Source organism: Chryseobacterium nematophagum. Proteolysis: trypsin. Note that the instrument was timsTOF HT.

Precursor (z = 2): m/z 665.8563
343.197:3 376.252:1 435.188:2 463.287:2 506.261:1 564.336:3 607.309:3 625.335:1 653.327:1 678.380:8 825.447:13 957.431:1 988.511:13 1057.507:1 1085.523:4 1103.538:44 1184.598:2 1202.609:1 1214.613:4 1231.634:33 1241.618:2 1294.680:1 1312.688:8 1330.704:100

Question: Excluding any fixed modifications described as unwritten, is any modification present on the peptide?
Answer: None to report.

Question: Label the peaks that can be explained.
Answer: [(376.252, "y3 +TKK"), (463.287, "y4 +S"), (564.336, "y5 +T"), (678.380, "y6 +N"), (825.447, "y7 +F"), (988.511, "y8 +Y"), (1103.538, "y9 +D"), (1231.634, "y10 +K"), (343.197, "b3 +VKD"), (506.261, "b4 +Y"), (653.327, "b5 +F"), (1184.598, "b10"), (1085.523, "y9-H2O"), (1214.613, "y10-NH3"), (607.309, "y10-H2O^2+"), (625.335, "a5"), (1330.704, "precursor")]

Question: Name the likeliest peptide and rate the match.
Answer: VKDYFNTSTKK 0.99

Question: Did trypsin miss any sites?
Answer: No cut occurred after K2 and K10, so the count is 2.